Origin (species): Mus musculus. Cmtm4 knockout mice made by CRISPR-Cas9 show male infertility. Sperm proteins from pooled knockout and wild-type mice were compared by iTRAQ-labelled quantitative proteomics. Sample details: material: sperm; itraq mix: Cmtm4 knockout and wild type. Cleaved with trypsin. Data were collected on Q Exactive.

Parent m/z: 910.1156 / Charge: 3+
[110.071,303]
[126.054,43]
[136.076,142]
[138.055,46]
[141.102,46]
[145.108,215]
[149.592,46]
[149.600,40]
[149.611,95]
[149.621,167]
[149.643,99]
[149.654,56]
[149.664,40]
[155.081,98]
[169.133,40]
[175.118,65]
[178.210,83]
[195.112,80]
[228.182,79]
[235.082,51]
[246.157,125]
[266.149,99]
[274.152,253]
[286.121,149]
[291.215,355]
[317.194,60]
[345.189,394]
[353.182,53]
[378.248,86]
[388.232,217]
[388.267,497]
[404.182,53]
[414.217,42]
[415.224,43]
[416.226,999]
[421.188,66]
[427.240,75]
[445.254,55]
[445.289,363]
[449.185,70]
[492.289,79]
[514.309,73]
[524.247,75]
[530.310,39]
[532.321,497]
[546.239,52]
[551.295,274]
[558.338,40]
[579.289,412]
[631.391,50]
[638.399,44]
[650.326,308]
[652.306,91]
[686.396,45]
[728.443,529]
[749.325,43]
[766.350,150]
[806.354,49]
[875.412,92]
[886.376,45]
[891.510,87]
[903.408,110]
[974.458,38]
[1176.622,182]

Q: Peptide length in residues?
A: The peptide is 24 residues long.

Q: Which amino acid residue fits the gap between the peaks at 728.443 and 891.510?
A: The distance between the peaks is 163.067, which fits the residue mass of tyrosine (Y), 163.063.

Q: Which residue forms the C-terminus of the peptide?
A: K, lysine.

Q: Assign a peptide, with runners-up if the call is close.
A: [iTRAQ4plex]-EAAYAPPASGNQNHPGMYPVSGPK[iTRAQ4plex] (prob. 99%)

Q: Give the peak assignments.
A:
ion	m/z
b3	416.226
y6	728.443
y2	388.267
y4	532.321
b4	579.289
b2	345.189
y3	445.289
y1	291.215
b5	650.326
imm(H)	110.071
a4	551.295
b1	274.152
a3	388.232
intact tag	145.108
y10	1176.622
PGM internal	286.121
imm(Y)	136.076
a1	246.157
APP internal	266.149
PG internal	155.081
y7	891.510
PP internal	195.112
PPASGN internal	524.247
y4-H2O	514.309
PGMY internal	449.185
a2	317.194
PPAS internal	353.182
PGMYP internal	546.239
y5	631.391